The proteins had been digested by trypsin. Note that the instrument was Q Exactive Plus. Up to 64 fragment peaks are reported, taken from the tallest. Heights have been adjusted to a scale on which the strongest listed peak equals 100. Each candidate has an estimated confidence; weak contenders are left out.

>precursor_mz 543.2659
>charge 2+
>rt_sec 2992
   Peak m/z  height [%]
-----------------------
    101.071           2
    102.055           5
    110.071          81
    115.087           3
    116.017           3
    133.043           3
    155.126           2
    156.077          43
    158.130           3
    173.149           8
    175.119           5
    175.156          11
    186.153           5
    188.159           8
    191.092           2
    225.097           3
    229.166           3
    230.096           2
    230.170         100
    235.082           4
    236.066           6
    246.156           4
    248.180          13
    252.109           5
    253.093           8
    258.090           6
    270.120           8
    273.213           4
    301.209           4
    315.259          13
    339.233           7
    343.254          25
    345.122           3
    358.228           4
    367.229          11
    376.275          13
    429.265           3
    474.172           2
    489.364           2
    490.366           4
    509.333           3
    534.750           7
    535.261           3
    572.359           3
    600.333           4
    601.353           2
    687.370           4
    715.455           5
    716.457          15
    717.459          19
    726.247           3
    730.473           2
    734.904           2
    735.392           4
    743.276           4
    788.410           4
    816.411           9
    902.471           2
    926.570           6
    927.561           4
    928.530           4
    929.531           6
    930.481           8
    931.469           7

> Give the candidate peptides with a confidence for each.
[+229.1629]-LPC[+57.0215]SENH
Conf.: highly likely, 95%

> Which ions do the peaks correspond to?
230.17 [tag ion], 110.07 [imm H], 156.08 [y1], 343.25 [b1], 315.26 [a1], 816.41 [b5], 253.09 [y2-NH3], 270.12 [y2], 534.75 [prec-NH3²⁺], 102.06 [imm E], 252.11 [y2-H2O], 600.33 [b3], 687.37 [b4], 743.28 [y6], 133.04 [imm C(cam)], 726.25 [y6-NH3], 345.12 [int. PC[+57.0215]S]

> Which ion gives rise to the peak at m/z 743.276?
m/z 743.276 is y6: the last 6 residues (PCSENH), charge 1+.

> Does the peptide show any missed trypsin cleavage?
No, none.

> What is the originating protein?
Albumin (ALB, P35747), residues 469 to 475.